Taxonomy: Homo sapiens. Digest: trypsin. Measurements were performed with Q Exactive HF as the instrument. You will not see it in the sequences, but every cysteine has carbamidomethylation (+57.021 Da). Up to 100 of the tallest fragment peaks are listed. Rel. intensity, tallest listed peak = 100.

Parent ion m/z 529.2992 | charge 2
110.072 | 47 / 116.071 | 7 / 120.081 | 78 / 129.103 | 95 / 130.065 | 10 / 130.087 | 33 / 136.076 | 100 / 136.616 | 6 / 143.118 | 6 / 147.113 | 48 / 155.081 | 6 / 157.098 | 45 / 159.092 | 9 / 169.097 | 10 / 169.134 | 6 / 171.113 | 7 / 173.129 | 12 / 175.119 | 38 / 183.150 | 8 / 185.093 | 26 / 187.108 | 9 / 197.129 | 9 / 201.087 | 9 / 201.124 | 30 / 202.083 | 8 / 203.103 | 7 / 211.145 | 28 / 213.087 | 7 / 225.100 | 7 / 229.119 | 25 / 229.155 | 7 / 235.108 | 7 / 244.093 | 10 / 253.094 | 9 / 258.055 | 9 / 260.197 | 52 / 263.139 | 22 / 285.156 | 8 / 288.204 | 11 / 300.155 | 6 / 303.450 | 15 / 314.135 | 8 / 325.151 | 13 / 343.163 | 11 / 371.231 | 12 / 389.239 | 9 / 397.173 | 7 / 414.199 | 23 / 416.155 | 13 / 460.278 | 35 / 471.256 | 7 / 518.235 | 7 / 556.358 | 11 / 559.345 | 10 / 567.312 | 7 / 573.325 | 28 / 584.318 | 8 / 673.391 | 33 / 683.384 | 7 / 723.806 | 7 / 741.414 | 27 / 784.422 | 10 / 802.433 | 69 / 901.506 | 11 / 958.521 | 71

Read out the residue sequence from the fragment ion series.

With a charge of 2+, the precursor at m/z 529.2992 amounts to 1056.584 Da as a neutral molecule.

y series, reading in from the C-terminus, initial value water plus a proton (19.018):
y1 147.113: +128.095 = K
y2 260.197: +113.084 = L/I
y3 389.239: +129.042 = E
y4 460.278: +71.039 = A
y5 559.345: +99.067 = V
y6 673.391: +114.046 = N
y7 802.433: +129.042 = E
y8 901.506: +99.073 = V
y9 958.521: +57.015 = G
Last y ion to whole peptide (MH+): 99.07 = V

The assignment is VGVENVAELK, and calculation gives its mass as 1056.582 Da. The masses do not tell L from I, so that choice is not read from the ladders.

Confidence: 0.99
Peak identities:
129.103,a2+
958.521,y9+
802.433,y7+
260.197,y2+
147.113,y1+
157.098,b2+
460.278,y4+
673.391,y6+
130.087,y1-NH3+
201.124,VE-CO internal
229.119,VE internal
414.199,ENVA internal
325.151,VEN-H2O internal
371.231,y3-H2O+
901.506,y8+
343.163,VEN internal
559.345,y5+
784.422,y7-H2O+
244.093,EN internal
389.239,y3+
201.087,AE internal
285.156,NVA internal
171.113,VA internal
471.256,y9-NH3++
300.155,VAE internal
143.118,VA-CO internal